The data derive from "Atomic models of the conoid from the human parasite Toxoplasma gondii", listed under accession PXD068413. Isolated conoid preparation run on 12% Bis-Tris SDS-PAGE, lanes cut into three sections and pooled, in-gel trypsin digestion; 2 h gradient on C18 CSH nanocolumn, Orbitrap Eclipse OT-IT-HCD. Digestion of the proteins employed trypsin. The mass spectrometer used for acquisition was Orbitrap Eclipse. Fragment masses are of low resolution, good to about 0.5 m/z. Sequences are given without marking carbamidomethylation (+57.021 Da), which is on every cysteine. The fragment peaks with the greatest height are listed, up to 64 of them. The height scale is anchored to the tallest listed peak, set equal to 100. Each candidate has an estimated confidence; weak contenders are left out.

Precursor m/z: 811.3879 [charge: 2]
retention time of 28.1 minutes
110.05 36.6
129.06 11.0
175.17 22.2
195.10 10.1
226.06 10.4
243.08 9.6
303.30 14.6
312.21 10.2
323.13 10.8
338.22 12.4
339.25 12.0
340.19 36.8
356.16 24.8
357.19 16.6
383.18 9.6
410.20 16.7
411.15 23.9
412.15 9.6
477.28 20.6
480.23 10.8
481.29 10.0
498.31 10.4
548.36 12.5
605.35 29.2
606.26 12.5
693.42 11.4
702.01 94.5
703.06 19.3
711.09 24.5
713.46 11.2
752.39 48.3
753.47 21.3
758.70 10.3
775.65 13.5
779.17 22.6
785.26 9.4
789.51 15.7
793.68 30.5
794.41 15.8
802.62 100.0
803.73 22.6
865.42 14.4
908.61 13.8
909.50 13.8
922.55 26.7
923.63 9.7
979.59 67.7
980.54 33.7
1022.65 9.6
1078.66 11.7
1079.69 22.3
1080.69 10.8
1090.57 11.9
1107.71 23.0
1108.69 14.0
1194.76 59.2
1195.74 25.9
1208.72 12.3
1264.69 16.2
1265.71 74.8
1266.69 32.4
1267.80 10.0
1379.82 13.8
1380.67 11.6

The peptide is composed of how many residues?
Residues: 17.

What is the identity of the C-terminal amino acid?
R, that is, arginine.

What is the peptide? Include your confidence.
QNNASQGGIFGAGGTSR [0.99]

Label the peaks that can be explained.
175.17  y1
226.06  b2-NH3
243.08  b2
340.19  b3-NH3
357.19  b3
410.20  b4-H2O
411.15  b4-NH3
477.28  y5
498.31  b5-NH3
548.36  y6
605.35  y7
606.26  y7 iso1
752.39  y8
753.47  y8 iso1
802.62  precursor-H2O 2+
865.42  y9
922.55  y10
923.63  y10 iso1
979.59  y11
980.54  y11 iso1
1090.57  y12-NH3
1107.71  y12
1108.69  y12 iso1
1194.76  y13
1195.74  y13 iso1
1265.71  y14
1266.69  y14 iso1
1379.82  y15
1380.67  y15 iso1

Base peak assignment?
The annotation at m/z 802.62 is precursor-H2O 2+, which stands for the whole peptide after loss of water.